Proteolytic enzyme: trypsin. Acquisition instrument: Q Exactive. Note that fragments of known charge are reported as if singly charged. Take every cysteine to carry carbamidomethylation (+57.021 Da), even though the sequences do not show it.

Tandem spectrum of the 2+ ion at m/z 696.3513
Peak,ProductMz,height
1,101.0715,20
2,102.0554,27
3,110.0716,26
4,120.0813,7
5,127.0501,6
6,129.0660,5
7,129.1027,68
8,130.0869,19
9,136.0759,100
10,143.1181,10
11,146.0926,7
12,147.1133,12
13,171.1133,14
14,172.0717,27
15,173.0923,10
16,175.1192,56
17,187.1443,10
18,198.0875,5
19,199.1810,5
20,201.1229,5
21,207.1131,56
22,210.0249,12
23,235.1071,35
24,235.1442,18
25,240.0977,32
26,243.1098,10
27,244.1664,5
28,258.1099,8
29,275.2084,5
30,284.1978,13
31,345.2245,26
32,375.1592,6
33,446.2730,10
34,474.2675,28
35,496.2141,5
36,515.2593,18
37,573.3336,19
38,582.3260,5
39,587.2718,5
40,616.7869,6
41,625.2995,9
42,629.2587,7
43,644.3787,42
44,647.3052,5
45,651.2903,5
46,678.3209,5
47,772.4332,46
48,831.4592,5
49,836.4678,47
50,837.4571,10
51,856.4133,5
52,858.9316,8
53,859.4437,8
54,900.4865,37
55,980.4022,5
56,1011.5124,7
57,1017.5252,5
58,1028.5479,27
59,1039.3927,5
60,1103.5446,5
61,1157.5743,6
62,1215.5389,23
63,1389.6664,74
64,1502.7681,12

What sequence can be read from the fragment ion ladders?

From precursor m/z 696.3513 and charge 2+, the neutral mass comes to 1390.688 Da.

For the y series, read from the C-terminus and start from water plus a proton (19.018):
y1 175.1192: +156.1014 = R
y3 345.2245: +170.1053 = maybe A + V, or G + L/I; order not shown
y4 474.2675: +129.0430 = E
y5 573.3336: +99.0661 = V
y6 644.3787: +71.0451 = A
y7 772.4332: +128.0545 = Q
y8 900.4865: +128.0533 = Q
y9 1028.5479: +128.0614 = Q
y10 1157.5743: +129.0264 = E
MH+ - last y ion: 234.12 = maybe H + P; order not shown

Combined: [gap 234.12]EQQQAVE[gap 170.1053]R. These steps give only the mass of each gap.

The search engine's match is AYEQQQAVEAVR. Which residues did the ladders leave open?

AY accounts for the 234.12 gap (calc. 234.100).
AV accounts for the 170.1053 gap (calc. 170.106).
Its calculated mass is 1390.684 Da, and the precursor gives 1390.688.

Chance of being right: 99%
Peaks accounted for:
m/z 101.0715: imm. Q
m/z 102.0554: imm. E
m/z 136.0759: imm. Y
m/z 143.1181: int AV-CO
m/z 171.1133: int AV
m/z 175.1192: y1
m/z 207.1131: a2
m/z 235.1071: b2
m/z 240.0977: int EQ-H2O
m/z 258.1099: int EQ
m/z 345.2245: y3
m/z 474.2675: y4
m/z 573.3336: y5
m/z 644.3787: y6
m/z 772.4332: y7
m/z 900.4865: y8
m/z 1011.5124: y9-NH3
m/z 1028.5479: y9
m/z 1157.5743: y10